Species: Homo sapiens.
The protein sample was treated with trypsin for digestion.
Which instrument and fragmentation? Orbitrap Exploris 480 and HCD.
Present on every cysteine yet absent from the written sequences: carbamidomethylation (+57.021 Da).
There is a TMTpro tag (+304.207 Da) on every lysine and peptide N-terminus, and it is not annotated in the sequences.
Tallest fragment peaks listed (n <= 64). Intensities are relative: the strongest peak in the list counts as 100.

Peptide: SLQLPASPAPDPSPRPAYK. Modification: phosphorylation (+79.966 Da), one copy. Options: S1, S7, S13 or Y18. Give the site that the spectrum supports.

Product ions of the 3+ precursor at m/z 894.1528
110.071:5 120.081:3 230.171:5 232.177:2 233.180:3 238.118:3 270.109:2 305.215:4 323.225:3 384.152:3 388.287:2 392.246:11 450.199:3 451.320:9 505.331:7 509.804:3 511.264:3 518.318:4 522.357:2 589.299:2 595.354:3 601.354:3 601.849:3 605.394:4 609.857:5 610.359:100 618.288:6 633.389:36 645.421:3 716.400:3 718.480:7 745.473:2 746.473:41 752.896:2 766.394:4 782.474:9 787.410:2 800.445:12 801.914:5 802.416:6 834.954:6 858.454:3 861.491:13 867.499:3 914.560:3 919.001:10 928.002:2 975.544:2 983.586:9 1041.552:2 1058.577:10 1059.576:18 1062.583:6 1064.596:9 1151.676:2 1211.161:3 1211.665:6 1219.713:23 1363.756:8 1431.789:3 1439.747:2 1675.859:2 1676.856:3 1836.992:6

The site of modification is S7; the peptide is SLQLPAS(+79.97)PAPDPSPRPAYK. Checked against b1 at 392.246, b3 at 633.389 and b4 at 746.473: S7 fits, no fit for S1. Fits S7, not S13: y8^2 at 610.359, y12^2 at 800.445 and y8 at 1219.713. Placement on S7 fits y8^2 at 610.359, y12^2 at 800.445 and y8 at 1219.713; placement on Y18 does not.

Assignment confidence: 98%
What each peak is:
- y1, 451.320
- y4, 782.474
- y6^2, 518.318
- y8, 1219.713
- y8^2, 610.359
- y10, 1431.789
- y10^2, 716.400
- y12^2, 800.445
- b1, 392.246
- b2, 505.331
- b3, 633.389
- b4, 746.473
- b6, 914.560
- y6-NH3^2, 509.804
- y8-H2O^2, 601.354
- y8-NH3^2, 601.849
- y13-H3PO4^2, 834.954
- y15-H3PO4, 1836.992
- y15-H3PO4^2, 919.001
- y16-H3PO4^2, 975.544
- b7-H3PO4, 983.586
- b9-H3PO4, 1151.676
- b11-H3PO4, 1363.756
- a3, 605.394
- a4, 718.480
- prec-H3PO4^3, 861.491
- tag ion, 305.215